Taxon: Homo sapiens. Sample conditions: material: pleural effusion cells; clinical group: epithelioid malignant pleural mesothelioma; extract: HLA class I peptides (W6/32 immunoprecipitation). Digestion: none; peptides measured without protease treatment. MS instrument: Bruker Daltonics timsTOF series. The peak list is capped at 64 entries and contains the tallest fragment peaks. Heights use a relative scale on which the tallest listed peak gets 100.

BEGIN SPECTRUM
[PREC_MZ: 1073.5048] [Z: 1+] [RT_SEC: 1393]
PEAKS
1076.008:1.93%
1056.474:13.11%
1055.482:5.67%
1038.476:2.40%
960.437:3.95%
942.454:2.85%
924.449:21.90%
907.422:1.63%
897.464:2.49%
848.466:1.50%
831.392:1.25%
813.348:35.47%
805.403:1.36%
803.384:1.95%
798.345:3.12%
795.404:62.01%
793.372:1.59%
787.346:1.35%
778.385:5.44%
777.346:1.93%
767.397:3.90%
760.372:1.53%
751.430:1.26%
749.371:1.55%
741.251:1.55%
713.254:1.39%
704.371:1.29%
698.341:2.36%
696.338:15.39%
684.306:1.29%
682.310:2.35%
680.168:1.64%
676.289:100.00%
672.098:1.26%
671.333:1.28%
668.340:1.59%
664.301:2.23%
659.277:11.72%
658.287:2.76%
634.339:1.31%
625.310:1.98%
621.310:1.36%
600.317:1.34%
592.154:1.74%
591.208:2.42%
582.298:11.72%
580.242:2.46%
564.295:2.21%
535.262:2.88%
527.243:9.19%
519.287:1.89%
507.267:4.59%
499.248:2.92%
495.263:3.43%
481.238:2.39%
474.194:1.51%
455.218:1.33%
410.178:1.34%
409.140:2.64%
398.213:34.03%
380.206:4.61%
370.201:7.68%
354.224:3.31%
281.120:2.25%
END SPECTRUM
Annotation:
y6	676.289
b7	795.404
y7	813.348
b3	398.213
b8	924.449
b6	696.338
precursor-NH3	1056.474
b5	582.298
PSNVE internal	527.243
precursor-H2O	1055.482
b7-NH3	778.385
b4	495.263
y6-H2O	658.287
b5-H2O	564.295
b8-NH3	907.422
a6	668.340
y4-H2O	474.194
Proposed peptide: LFHPSNVEM, probability 99%
Elemental formula: C48H72N12O14S
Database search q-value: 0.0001
Protein: Disintegrin and metalloproteinase domain-containing protein 17 (ADAM17, P78536)
Taxon: Homo sapiens